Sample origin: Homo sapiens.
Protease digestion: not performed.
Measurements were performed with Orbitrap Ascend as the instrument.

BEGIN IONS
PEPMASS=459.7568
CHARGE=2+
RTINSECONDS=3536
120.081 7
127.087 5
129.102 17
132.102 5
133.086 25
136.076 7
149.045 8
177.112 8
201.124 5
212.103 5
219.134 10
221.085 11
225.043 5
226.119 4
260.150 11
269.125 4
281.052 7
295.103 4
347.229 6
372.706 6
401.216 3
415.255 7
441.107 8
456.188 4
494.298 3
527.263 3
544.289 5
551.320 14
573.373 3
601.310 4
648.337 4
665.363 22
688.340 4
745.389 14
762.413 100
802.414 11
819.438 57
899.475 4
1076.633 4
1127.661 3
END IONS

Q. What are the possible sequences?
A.
1. VGPNGFKSL (very high)

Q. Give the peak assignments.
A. 120.081: immonium F, 129.102: a2+, 132.102: y1+, 201.124: y2-H2O+, 212.103: int PN, 219.134: y2+, 269.125: int GPN, 347.229: y3+, 372.706: y7-H2O++, 401.216: y8-H2O++, 494.298: y4+, 544.289: int PNGFK, 551.320: y5+, 648.337: y6-NH3+, 665.363: y6+, 745.389: y7-NH3+, 762.413: y7+, 802.414: y8-NH3+, 819.438: y8+

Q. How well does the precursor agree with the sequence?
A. Calculation gives m/z 459.7558, hence an error of +2.2 ppm.

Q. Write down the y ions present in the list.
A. y1, y2, y3, y4, y5, y6, y7 and y8.

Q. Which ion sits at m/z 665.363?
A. Peak m/z 665.363 -> y6+: the last 6 residues (NGFKSL), charge 1+.

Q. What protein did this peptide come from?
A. Laminin subunit gamma-2 (LAMC2, Q13753), residues 749 to 757.